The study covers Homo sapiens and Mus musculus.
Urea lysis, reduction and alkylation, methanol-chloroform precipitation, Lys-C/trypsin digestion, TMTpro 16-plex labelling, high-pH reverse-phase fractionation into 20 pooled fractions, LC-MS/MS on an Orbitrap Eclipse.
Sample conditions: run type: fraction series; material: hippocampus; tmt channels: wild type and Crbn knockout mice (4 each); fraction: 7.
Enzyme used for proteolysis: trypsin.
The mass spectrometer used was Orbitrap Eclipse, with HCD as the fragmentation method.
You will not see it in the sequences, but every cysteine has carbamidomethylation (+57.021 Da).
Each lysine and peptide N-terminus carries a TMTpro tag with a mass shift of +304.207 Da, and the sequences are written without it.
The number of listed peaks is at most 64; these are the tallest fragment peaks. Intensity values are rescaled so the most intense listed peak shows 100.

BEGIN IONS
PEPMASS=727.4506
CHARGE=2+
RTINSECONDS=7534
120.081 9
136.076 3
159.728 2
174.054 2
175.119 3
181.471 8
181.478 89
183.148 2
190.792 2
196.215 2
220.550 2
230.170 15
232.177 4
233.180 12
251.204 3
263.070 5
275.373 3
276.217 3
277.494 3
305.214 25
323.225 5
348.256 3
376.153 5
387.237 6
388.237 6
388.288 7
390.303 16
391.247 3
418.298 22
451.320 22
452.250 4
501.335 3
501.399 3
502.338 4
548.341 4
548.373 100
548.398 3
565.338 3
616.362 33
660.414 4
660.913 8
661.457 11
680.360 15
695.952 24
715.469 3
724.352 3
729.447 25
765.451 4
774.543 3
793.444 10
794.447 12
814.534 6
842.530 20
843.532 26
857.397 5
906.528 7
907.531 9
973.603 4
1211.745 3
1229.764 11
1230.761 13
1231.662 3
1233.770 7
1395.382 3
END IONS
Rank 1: LM(ox)DLLPK
Posterior probability: 50%
Competing matches: IM(ox)DLLPK (confidence 50%)
The sequence fits with Ile and with Leu.
Neutral mass: 1452.887 Da
Assignments (first sequence): 451.320 -> y1, 548.373 -> y2, 661.457 -> y3, 774.543 -> y4, 418.298 -> b1, 565.338 -> b2, 680.360 -> b3, 793.444 -> b4, 906.528 -> b5, 501.335 -> b2-64, 616.362 -> b3-64, 729.447 -> b4-64, 842.530 -> b5-64, 390.303 -> a1, 765.451 -> a4, 376.153 -> M(ox)DL internal, 305.214 -> cleaved tag